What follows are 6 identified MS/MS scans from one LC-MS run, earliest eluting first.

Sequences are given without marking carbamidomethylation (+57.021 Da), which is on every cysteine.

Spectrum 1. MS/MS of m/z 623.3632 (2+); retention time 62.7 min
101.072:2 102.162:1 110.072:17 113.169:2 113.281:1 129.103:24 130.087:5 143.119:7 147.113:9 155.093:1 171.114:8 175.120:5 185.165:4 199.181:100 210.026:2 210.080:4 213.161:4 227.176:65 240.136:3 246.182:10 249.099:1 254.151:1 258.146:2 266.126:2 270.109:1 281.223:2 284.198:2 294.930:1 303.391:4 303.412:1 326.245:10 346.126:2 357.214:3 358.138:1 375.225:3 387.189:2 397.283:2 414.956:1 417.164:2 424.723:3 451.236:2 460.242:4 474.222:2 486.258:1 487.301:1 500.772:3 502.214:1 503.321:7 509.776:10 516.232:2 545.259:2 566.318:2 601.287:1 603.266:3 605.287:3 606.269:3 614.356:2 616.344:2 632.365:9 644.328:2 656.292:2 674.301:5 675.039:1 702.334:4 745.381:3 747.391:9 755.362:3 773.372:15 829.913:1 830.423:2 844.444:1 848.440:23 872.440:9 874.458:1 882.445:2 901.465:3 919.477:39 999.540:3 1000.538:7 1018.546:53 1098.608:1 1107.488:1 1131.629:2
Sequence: LIVATDEKEVK selected as M+1
Reliability: 99%
Alternative assignments: -
Chemical formula: C55H97N13O19 | Monoisotopic mass: 1243.7024 Da | Cleavages seen: 10 of 10 | From protein: L-2-hydroxyglutarate dehydrogenase, mitochondrial (L2HGDH, Q9VJ28) | Precursor neutral mass: 1244.712 Da (M+1 peak)
Identified fragments: 199.181: a2+ | 227.176: b2+ | 1018.546: y9+ | 919.477: y8+ | 129.103: y1-H2O+ | 848.440: y7+ | 246.182: y2+ | 326.245: b3+ | 509.776: y9++ | 632.365: y5+ | 147.113: y1+ | 747.391: y6+ | 171.114: internal-VA | 503.321: y4+ | 143.119: internal-VA-CO | 1000.538: y9-H2O+ | 130.087: y1-NH3+ | 185.165: internal-IV-CO | 460.242: y8++ | 213.161: internal-IV | 901.465: y8-H2O+ | 357.214: y3-H2O+ | 240.136: internal-EK-H2O | 424.723: y7++ | 375.225: y3+ | 999.540: b9+ | 500.772: y9-H2O++ | 566.318: y10++ | 387.189: internal-EKE | 417.164: internal-ATDE | 474.222: internal-TDEK | 1131.629: y10+ | 397.283: b4+ | 284.198: internal-IVA | 830.423: y7-H2O+ | 258.146: internal-EK | 346.126: internal-TDE | 451.236: y8-H2O++ | 486.258: internal-EKEV | 502.214: internal-DEKE | 1098.608: b10+

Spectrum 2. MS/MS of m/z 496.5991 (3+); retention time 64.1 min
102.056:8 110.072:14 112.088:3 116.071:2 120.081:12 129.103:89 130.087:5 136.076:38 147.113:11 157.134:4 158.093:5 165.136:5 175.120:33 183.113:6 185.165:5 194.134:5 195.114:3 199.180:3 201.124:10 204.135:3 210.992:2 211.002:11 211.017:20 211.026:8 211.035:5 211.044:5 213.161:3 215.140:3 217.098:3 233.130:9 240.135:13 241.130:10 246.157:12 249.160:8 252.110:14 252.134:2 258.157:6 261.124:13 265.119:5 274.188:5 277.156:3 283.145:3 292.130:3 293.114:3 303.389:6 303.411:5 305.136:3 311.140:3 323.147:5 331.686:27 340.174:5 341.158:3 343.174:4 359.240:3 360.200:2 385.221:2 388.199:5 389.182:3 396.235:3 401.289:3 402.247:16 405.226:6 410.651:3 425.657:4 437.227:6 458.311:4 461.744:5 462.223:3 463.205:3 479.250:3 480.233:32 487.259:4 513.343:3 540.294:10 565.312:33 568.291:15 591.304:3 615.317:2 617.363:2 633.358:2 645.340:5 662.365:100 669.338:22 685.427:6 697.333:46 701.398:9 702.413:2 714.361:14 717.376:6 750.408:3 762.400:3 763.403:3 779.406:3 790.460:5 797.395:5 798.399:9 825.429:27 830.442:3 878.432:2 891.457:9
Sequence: TRFYEKPYQVR selected as M+1
Reliability: 99%
Alternative assignments: -
Chemical formula: C69H103N19O18 | Monoisotopic mass: 1485.7728 Da | Cleavages seen: 9 of 10 | From protein: Mitochondrial ribosomal protein S21, isoform A (mRpS21, Q8I0J3) | Precursor neutral mass: 1486.775 Da (M+1 peak)
Identified fragments: 662.365: y5+ | 697.333: b5+ | 136.076: Y immonium | 175.120: y1+ | 565.312: y4+ | 825.429: b6+ | 331.686: y5++ | 669.338: a5+ | 402.247: y3+ | 568.291: b4+ | 261.124: internal-PY | 120.081: F immonium | 241.130: b2-NH3+ | 540.294: a4+ | 233.130: internal-PY-CO | 102.056: E immonium | 405.226: b3+ | 258.157: b2+ | 790.460: y6+ | 158.093: y1-NH3+ | 265.119: internal-YE-CO | 274.188: y2+ | 461.744: b7++ | 388.199: b3-NH3+ | 645.340: y5-NH3+ | 112.088: R-NH3 immonium | 389.182: internal-PYQ | 292.130: internal-YQ | 283.145: internal-FY-CO | 311.140: internal-FY | 293.114: internal-YE | 385.221: y3-NH3+ | 615.317: y9++

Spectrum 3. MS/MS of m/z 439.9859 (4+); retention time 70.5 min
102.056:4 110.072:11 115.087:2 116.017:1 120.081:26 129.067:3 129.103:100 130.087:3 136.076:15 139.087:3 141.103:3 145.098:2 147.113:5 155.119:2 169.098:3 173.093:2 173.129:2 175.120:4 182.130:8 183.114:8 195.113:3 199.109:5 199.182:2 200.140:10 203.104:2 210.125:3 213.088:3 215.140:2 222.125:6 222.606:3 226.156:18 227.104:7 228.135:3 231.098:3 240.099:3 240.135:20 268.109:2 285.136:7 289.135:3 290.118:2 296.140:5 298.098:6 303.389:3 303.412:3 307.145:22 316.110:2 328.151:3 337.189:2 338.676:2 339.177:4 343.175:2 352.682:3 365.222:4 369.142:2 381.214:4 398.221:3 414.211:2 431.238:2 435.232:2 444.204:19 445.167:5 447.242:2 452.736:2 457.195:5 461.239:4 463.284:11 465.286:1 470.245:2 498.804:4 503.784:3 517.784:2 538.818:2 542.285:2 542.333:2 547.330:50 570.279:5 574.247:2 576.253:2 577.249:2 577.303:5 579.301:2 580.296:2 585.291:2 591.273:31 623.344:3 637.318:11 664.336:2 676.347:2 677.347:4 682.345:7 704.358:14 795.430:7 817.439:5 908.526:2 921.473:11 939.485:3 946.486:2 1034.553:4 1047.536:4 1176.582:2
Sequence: EKPKPETEIIFHCK selected as M+1
Reliability: 99%
Alternative assignments: -
Chemical formula: C79H126N20O23S | Monoisotopic mass: 1754.9025 Da | Cleavages seen: 10 of 13 | From protein: Uncharacterized protein, isoform C (BcDNA:RE30346, Q9VCD9) | Precursor neutral mass: 1755.914 Da (M+1 peak)
Identified fragments: 129.103: y1-H2O+ | 591.273: y4+ | 120.081: F immonium | 307.145: y2+ | 240.135: b2-H2O+ | 444.204: y3+ | 704.358: y5+ | 921.473: b8-H2O+ | 110.072: H immonium | 637.318: y10++ | 682.345: internal-PKPETE | 457.195: internal-PETE | 445.167: internal-FHC | 147.113: y1+ | 817.439: y6+ | 296.140: y4++ | 570.279: internal-PETEI | 1047.536: y8+ | 102.056: a1+ | 1034.553: b9-H2O+ | 461.239: b8-H2O++ | 939.485: b8+ | 130.087: y1-NH3+ | 328.151: internal-PET | 398.221: internal-IFH | 222.606: y3++ | 289.135: y2-H2O+ | 169.098: b3-H2O++ | 352.682: y5++ | 337.189: b3-H2O+ | 435.232: p-H2O++++ | 290.118: y2-NH3+ | 1176.582: y9+ | 574.247: y4-NH3+ | 517.784: b9-H2O++ | 946.486: y7+ | 470.245: b8++ | 465.286: b4-H2O+

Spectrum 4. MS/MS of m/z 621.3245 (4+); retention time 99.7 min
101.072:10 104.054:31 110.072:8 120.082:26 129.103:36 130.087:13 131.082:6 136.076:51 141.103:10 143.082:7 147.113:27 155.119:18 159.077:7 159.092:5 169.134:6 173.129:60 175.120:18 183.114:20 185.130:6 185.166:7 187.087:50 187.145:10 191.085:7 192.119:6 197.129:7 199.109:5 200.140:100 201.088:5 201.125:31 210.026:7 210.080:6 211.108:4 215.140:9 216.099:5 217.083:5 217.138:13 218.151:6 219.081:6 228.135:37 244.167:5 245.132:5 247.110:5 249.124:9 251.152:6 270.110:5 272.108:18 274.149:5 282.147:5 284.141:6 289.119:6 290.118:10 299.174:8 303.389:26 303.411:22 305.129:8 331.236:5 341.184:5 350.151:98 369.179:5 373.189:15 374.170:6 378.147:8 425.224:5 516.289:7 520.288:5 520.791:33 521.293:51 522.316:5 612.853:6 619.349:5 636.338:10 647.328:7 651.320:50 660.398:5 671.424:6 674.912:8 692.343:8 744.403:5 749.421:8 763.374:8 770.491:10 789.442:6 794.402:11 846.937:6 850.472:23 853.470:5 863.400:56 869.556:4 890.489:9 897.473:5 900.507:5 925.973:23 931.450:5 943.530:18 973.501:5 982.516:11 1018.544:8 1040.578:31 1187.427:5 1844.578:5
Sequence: NIASMLGTSESDKKQTESELLAK selected as M+2
Reliability: 99%
Alternative assignments: -
Chemical formula: C103H178N28O40S | Monoisotopic mass: 2479.2476 Da | Cleavages seen: 13 of 22 | From protein: Small ribosomal subunit protein mS31 (mRpS31, Q95S88) | Precursor neutral mass: 2481.269 Da (M+2 peak)
Identified fragments: 200.140: a2+ | 228.135: b2+ | 129.103: y1-H2O+ | 201.125: y2-NH3+ | 104.054: M immonium | 147.113: y1+ | 925.973: y17++ | 272.108: internal-ASM-H2O | 130.087: y1-NH3+ | 982.516: y18++ | 101.072: Q immonium | 290.118: internal-ASM | 890.489: y8+ | 299.174: b3+ | 1018.544: y9+ | 789.442: y7+ | 846.937: y15++ | 218.151: y2+ | 660.398: y6+ | 369.179: b4-NH3+ | 282.147: b3-NH3+ | 897.473: y16++ | 973.501: y18-H2O++ | 331.236: y3+ | 211.108: b2-NH3+

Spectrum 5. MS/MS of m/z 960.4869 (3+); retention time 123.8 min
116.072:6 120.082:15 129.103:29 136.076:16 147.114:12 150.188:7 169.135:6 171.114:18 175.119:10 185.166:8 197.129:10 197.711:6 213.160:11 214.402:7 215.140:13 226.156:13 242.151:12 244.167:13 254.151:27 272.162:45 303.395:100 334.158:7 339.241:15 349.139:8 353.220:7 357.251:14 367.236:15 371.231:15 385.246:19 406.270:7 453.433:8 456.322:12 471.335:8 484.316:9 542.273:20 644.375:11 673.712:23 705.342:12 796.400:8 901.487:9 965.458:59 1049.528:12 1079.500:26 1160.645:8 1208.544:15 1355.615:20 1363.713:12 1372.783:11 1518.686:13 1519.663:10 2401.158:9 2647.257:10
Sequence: IGTLVGIDKYGNKYFENPYYFYGR selected as M+2
Reliability: 98%
Alternative assignments: -
Chemical formula: C138H193N31O37 | Monoisotopic mass: 2876.4174 Da | Cleavages seen: 12 of 23 | From protein: NADH dehydrogenase [ubiquinone] 1 alpha subcomplex subunit 12 (ND-B17.2, Q9VQD7) | Precursor neutral mass: 2878.439 Da (M+2 peak)
Identified fragments: 965.458: y7+ | 272.162: b3+ | 254.151: b3-H2O+ | 1079.500: y8+ | 542.273: y4+ | 1355.615: y10+ | 385.246: b4+ | 171.114: b2+ | 136.076: Y immonium | 120.082: F immonium | 1208.544: y9+ | 371.231: internal-GTLV | 367.236: b4-H2O+ | 357.251: a4+ | 1518.686: y11+ | 215.140: internal-TL | 244.167: a3+ | 705.342: y5+ | 456.322: a5+ | 213.160: internal-LV | 197.129: internal-TL-H2O | 175.119: y1+ | 484.316: b5+ | 185.166: internal-LV-CO

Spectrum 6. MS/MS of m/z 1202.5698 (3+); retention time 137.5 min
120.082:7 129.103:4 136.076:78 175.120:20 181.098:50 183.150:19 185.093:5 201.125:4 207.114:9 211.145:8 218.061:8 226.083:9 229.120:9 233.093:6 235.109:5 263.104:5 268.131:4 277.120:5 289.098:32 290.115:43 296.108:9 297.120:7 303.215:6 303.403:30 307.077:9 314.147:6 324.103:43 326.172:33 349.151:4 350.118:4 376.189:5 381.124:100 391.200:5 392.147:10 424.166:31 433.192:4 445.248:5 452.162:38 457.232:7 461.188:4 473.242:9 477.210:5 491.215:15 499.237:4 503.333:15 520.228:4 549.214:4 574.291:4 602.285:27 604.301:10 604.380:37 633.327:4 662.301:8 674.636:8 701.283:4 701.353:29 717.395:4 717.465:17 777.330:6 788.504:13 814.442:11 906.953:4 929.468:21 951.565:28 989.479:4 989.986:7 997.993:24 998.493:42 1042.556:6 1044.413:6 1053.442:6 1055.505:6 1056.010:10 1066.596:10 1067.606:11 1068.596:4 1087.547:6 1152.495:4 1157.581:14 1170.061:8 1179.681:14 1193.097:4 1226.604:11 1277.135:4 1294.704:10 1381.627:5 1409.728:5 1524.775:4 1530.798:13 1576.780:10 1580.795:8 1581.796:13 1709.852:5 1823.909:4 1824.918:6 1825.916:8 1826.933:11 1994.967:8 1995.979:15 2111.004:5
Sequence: YCGAPIDFEVIDIDPSTEGN(+0.98)DDLDYAITSIKR selected as M+2
Reliability: 90%
Alternative assignments: -
Chemical formula: C157H239N37O58S | Monoisotopic mass: 3602.6610 Da | Cleavages seen: 24 of 31 | From protein: Isocitrate dehydrogenase (NAD(+)) 3 non-catalytic subunit gamma, isoform A (Idh3g, Q8MT18) | Precursor neutral mass: 3604.688 Da (M+2 peak)
Identified fragments: 381.124: b3+ | 136.076: Y immonium | 324.103: b2+ | 998.493: y18++ | 452.162: b4+ | 604.380: y5+ | 326.172: internal-PID | 289.098: internal-CGA | 424.166: a4+ | 701.353: internal-PIDFEV | 951.565: y8+ | 602.285: internal-PIDFE | 175.120: y1+ | 183.150: internal-PI-CO | 717.465: y6+ | 1995.979: y18+ | 503.333: y4+ | 491.215: internal-DFEV | 1179.681: y10+ | 1581.796: y14+ | 788.504: y7+ | 1067.606: y9+ isotope | 1226.604: y22++ | 1576.780: y28++ | 1066.596: y9+ | 392.147: internal-DFE | 1294.704: y11+ | 1056.010: y19++ | 207.114: internal-YA-CO | 296.108: a2+ | 473.242: internal-PIDF | 229.120: internal-ID | 218.061: internal-CG | 662.301: b6+ | 211.145: internal-PI | 1170.061: y21++ | 120.082: F immonium | 989.986: y18-NH3++ | 457.232: internal-EVID | 1053.442: b9+ | 777.330: b7+ | 303.215: y2+ | 376.189: internal-IDF | 235.109: internal-YA | 1409.728: y12+ | 2111.004: y19+ | 185.093: internal-PS | 277.120: internal-FE | 263.104: internal-DF | 989.479: y18-H2O++ | 549.214: b5+ | 1152.495: b10+ | 1524.775: y13+ | 201.125: internal-SI

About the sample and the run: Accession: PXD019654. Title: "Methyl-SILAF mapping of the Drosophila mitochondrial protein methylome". The sample is from Drosophila melanogaster. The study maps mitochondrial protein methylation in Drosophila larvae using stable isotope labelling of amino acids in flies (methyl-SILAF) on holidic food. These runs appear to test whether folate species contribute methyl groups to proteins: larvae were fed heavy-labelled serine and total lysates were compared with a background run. Digested with trypsin. Fragmented by HCD.